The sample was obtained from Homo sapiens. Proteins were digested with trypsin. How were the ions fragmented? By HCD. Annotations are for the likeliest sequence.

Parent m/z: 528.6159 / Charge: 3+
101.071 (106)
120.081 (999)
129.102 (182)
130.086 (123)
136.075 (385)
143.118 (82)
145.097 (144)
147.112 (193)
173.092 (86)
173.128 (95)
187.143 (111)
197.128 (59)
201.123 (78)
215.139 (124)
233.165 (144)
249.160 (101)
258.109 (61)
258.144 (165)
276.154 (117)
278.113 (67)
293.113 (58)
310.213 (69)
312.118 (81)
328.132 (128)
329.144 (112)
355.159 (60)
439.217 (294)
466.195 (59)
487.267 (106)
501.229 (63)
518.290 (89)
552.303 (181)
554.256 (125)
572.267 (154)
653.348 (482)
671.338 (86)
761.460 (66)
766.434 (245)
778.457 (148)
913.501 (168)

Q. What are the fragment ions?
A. y1 +K = 147.112, y2 +E = 276.154, y3 +Y = 439.217, y4 +L = 552.303, y5 +T = 653.348, y6 +L = 766.434, y7 +F = 913.501, b2 +TA = 173.092, b5 +QEA = 501.229, b6 +A = 572.267, b7 +V = 671.338, y1-H2O = 129.102, y1-NH3 = 130.086, y2-H2O = 258.144, b6-H2O = 554.256, a2 = 145.097, internal-LT-CO = 187.143, internal-LT-H2O = 197.128, internal-LT = 215.139, internal-QE = 258.109, internal-YE = 293.113, internal-AQE = 329.144, Q immonium = 101.071, F immonium = 120.081, Y immonium = 136.075

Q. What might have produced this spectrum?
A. TAQEAAVFLTLYEK 99%

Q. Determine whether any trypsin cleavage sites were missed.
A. Zero missed sites.

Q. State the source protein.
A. Dynein axonemal heavy chain 8 (DNAH8, Q96JB1), residues 2283 to 2296.

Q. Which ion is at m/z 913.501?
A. The peak at m/z 913.501 belongs to y7, i.e. the last 7 residues (FLTLYEK), charge 1+.